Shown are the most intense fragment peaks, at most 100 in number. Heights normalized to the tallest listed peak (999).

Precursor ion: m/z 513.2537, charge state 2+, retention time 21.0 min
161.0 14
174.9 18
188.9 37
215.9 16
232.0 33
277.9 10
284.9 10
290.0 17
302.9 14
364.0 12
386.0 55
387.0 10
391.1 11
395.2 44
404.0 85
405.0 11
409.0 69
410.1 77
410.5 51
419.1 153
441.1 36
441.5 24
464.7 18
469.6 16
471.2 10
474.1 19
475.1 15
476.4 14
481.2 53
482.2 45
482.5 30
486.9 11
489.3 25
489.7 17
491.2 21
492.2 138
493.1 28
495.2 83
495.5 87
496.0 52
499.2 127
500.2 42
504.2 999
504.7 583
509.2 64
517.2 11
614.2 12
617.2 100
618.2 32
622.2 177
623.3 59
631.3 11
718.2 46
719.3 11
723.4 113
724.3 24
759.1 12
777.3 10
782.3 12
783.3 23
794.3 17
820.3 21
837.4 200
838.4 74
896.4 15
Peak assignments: 232.0 y2, 395.2 y3, 509.2 y4, 622.2 y5, 723.4 y6, 837.4 y7, 419.1 y7++, 404.0 b4, 491.2 y4-H2O, 492.2 y4-NH3, 820.3 y7-NH3, 386.0 b4-H2O, 499.2 b5-H2O, 489.3 a5, 504.2 prec-H2O++, 405.0 b4 isotope, 493.1 y4-NH3 isotope, 623.3 y5 isotope, 724.3 y6 isotope, 838.4 y7 isotope
Top candidate: STNTINYGR
Confidence in the match: 99%
Next best: none found
Modified residues: none
Formula: C42H68N14O16
Monoisotopic mass: 1024.4938 Da
Share of listed intensity explained: 57%
Bond coverage: 6 of 8
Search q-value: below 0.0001
Residues the ladder does not order: S1-T2, G8-R9

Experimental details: Sampled organism(s): Rhizobium cf. leguminosarum. Sample conditions: material: whole cell lysate; treatment: sulfoquinovose. The digesting enzyme was trypsin. The instrument was LTQ Orbitrap Elite, and the fragmentation method was CID. The fragment scans are low resolution (about ±0.5 m/z).